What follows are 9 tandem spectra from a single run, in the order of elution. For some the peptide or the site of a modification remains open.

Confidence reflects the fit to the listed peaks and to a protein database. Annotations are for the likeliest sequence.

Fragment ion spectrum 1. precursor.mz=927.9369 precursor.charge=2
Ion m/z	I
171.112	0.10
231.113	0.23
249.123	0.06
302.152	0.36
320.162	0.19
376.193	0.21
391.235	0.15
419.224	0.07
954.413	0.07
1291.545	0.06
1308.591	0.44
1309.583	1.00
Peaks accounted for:
y4 376.193
y10 954.413
y14 1308.591
b2 +FT 249.123
b3 +A 320.162
b4 +V 419.224
y14-NH3 1291.545
b2-H2O 231.113
b3-H2O 302.152
a4 391.235
AV internal 171.112
Call: FTAVQPGSISSGMTDGSGR
Confidence in the match: 0.90

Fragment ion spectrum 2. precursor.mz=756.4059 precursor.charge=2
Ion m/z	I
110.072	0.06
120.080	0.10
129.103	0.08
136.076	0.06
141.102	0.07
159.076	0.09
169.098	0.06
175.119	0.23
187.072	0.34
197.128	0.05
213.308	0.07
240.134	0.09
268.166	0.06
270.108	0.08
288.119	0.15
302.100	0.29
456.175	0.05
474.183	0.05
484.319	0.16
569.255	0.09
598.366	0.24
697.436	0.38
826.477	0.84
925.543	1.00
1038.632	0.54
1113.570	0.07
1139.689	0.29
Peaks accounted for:
y1 +R 175.119
y4 +PLV 484.319
y5 +N 598.366
y6 +V 697.436
y7 +E 826.477
y8 +V 925.543
y9 +L 1038.632
y10 +T 1139.689
b2 +GE 187.072
b3 +D 302.100
b5 +AT 474.183
b5-H2O 456.175
b6-H2O 569.255
a2 159.076
DAT-H2O internal 270.108
DAT internal 288.119
Call: GEDATLVEVNPLVR
Confidence in the match: 0.99

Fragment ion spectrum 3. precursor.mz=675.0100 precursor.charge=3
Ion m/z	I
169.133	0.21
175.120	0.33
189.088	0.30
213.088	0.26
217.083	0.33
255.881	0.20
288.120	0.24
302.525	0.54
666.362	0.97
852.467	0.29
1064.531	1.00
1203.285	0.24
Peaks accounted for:
y1 +R 175.120
y6 666.362
y8 +SV 852.467
y10 +PD 1064.531
b2 +SE 217.083
b3 +A 288.120
a2 189.088
PD internal 213.088
Call: SEAYAALGPVPDSVASAYVR
Confidence in the match: 0.90

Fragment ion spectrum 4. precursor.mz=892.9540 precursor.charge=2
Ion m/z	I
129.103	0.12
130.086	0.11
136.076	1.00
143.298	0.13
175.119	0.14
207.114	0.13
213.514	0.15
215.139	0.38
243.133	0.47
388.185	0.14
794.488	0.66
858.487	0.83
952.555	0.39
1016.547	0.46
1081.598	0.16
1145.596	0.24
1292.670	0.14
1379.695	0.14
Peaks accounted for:
y1 +R 175.119
y7 858.487
y9 +GT 1016.547
y10 +E 1145.596
y11 +F 1292.670
y12 +S 1379.695
b2 +EL 243.133
y7-CH4SO 794.488
y9-CH4SO 952.555
y10-CH4SO 1081.598
b3-H2O 388.185
a2 215.139
immonium Y 136.076
Call: ELYSFEGTPIVINM(ox)R
Confidence in the match: 0.90

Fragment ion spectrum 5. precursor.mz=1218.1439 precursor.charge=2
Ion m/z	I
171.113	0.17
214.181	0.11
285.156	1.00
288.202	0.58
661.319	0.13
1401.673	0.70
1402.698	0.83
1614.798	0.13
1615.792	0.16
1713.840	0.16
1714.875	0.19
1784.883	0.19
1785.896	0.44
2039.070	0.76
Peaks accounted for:
y2 +LR 288.202
y5 +EED 661.319
y12 1401.673
y14 +NV 1614.798
y15 +V 1713.840
y16 +A 1784.883
b2 +GI 171.113
b3 +N 285.156
y14 M+1 1615.792
Call: GINLPGVAVNVPALSEKDEEDLR
Confidence in the match: 0.90

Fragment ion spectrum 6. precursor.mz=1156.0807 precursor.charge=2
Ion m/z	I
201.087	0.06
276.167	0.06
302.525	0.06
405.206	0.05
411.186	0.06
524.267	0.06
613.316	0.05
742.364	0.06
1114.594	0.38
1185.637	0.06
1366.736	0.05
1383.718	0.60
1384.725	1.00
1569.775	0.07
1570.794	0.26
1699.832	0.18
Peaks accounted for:
y2 +TR 276.167
y3 +E 405.206
y11 1114.594
y12 +A 1185.637
y14 +PT 1383.718
y15 +W 1569.775
b6 613.316
b7 +E 742.364
b4-H2O 411.186
b5-H2O 524.267
AE internal 201.087
y14 M+1 1384.725
Call: EELGLAEWPTAPGQGSLAVETR
Confidence in the match: 0.90

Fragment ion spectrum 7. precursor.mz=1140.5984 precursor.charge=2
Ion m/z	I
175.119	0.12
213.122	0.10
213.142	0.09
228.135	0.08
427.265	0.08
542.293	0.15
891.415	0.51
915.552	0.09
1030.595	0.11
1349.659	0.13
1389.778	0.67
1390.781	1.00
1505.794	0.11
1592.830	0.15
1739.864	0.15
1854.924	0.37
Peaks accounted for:
y1 +R 175.119
y8 915.552
y9 +D 1030.595
y12 +PYV 1389.778
b4 427.265
b5 +D 542.293
b8 +FSD 891.415
NI internal 228.135
y12 M+1 1390.781
Call: KANIDFSDPYVDSLQSLLVR
Confidence in the match: 0.65
Not ruled out: KANLDFSDPYVDSLQSLLVR (0.20)
The I/L forms fit the peaks equally well.

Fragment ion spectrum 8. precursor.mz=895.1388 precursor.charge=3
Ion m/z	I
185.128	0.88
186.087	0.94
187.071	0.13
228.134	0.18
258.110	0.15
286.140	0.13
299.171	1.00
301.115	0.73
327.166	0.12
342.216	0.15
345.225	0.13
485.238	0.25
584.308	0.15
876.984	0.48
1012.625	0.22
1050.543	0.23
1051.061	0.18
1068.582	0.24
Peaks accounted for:
y3 +VAR 345.225
y10 1012.625
y17²⁺ 876.984
y20²⁺ +FAE 1050.543
b2 +AL 185.128
b3 +N 299.171
b5 +AD 485.238
b6 +V 584.308
NA internal 186.087
AD internal 187.071
LN internal 228.134
DAA internal 258.110
ADV internal 286.140
NAD internal 301.115
Call: ALNADVFAEPGLSRDDAAELVAIVAR
Confidence in the match: 0.90

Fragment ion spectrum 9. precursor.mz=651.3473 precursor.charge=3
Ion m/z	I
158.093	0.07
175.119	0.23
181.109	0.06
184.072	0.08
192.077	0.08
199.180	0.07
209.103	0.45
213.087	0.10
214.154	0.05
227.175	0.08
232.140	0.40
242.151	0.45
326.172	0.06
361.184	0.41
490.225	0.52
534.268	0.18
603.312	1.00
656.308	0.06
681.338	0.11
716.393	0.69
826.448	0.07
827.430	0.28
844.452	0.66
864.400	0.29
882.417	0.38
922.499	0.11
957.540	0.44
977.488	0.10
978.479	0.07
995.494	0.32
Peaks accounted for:
y1 +R 175.119
y2 +G 232.140
y3 +E 361.184
y4 +E 490.225
y5 +L 603.312
y6 +I 716.393
y7 +Q 844.452
y8 +L 957.540
b2 +AH 209.103
b5 +PDI 534.268
b6 +F 681.338
b8 +NS 882.417
b9 +L 995.494
y1-NH3 158.093
y7-H2O 826.448
y7-NH3 827.430
b8-H2O 864.400
b9-H2O 977.488
b9-NH3 978.479
a2 181.109
LL-CO internal 199.180
PD internal 213.087
LQ-CO internal 214.154
LL internal 227.175
LQ internal 242.151
PDI internal 326.172
Call: AHPDIFNSLLQILEEGR
Confidence in the match: 0.99

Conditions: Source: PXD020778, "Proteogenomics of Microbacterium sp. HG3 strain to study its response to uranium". Organism of origin: Microbacterium sp. Sample details: strain: HG3. The proteins were cleaved with trypsin. MS/MS acquired on Q Exactive HF.